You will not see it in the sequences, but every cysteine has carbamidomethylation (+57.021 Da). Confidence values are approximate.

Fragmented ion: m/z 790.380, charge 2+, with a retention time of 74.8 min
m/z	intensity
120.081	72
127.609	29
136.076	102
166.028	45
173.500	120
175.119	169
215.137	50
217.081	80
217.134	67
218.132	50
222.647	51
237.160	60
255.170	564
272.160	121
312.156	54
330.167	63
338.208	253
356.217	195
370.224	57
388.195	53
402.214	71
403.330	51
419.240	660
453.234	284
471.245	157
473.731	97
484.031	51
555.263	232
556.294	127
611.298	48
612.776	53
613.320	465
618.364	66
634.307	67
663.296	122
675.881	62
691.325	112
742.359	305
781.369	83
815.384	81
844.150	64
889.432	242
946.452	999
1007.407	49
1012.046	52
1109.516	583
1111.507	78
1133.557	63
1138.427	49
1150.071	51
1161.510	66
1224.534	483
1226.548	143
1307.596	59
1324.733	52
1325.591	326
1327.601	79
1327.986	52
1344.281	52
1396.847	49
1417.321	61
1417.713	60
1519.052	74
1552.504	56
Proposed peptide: [Formyl]-ILTDYGFEGHPFR (confidence 0.85) or another sequence or form (confidence 0.15)
Calculated monoisotopic mass: 1578.7467 Da | Matched intensity: 77% | Bond coverage: 10 of 12 | Protein: NADH dehydrogenase [ubiquinone] iron-sulfur protein 3, mitochondrial (Ndufs3, Q9DCT2) | Protein positions: 186-198 | Organism: Mus musculus | Observed mass: 1578.745 Da | Residues whose order the peaks leave open: I1-L2, P11-F12
Identified fragments:
120.081,immonium F
136.076,immonium Y
175.119,y(1)
215.137,int LT
217.081,int TD
237.160,b(2)-H2O
255.170,b(2)
312.156,int LTD-H2O
330.167,int LTD
338.208,b(3)-H2O
356.217,b(3)
402.214,y(3)-NH3
419.240,y(3)
453.234,b(4)-H2O
471.245,b(4)
473.731,y(8) 2+
555.263,y(9) 2+
556.294,y(4)
612.776,y(10) 2+
613.320,y(5)
634.307,b(5)
663.296,y(11) 2+
691.325,b(6)
742.359,y(6)
781.369,parent-H2O 2+
889.432,y(7)
946.452,y(8)
1109.516,y(9)
1161.510,b(10)
1224.534,y(10)
1325.591,y(11)

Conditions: Sample source (organism): Mus musculus. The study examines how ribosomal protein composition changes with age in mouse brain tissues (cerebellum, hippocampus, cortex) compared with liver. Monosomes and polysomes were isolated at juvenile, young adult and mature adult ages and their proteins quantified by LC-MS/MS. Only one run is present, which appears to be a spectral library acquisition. Recorded for this sample: strain: CD-1 IGS. Digestion was done with trypsin. The spectra were recorded on Orbitrap Fusion.